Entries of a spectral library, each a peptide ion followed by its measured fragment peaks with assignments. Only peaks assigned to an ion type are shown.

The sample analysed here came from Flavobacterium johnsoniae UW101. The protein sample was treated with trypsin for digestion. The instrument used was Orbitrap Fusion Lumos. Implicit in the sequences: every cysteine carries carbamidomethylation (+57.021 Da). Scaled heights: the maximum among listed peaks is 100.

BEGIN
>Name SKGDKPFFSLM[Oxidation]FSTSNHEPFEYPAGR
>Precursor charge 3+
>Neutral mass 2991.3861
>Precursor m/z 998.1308
m/z (Th);rel. int.;label
158.091;3;y1-NH3
175.118;6;y1
198.122;2;b2-H2O
201.121;2;internal SL
216.133;12;b2
217.132;8;internal PF-CO
226.117;8;internal PAG
244.128;3;internal DK
245.127;10;internal PF
255.144;2;b3-H2O
273.154;3;b3
301.149;3;internal KGD
374.168;4;internal EPF
383.201;7;y4-NH3
388.180;13;b4
392.194;3;internal PFF
400.227;21;y4
429.241;4;internal KGDK
479.223;6;internal PFFS
516.274;10;b5
537.233;3;internal PFEY
563.289;16;y5
692.333;5;y6
760.393;3;b7
907.463;4;b8
919.432;3;y8-NH3
936.450;100;y8
1047.477;5;y9-H2O
1065.492;18;y9
1107.569;3;b10
1202.548;8;y10
1316.584;3;y11
1403.618;6;y12
1504.663;5;y13
1591.697;4;y14
1592.692;6;y14 iso1
1726.824;3;b16-CH4SO
1738.756;5;y15
1821.811;4;y16-CH4SO
END
Conf.: firm, 99%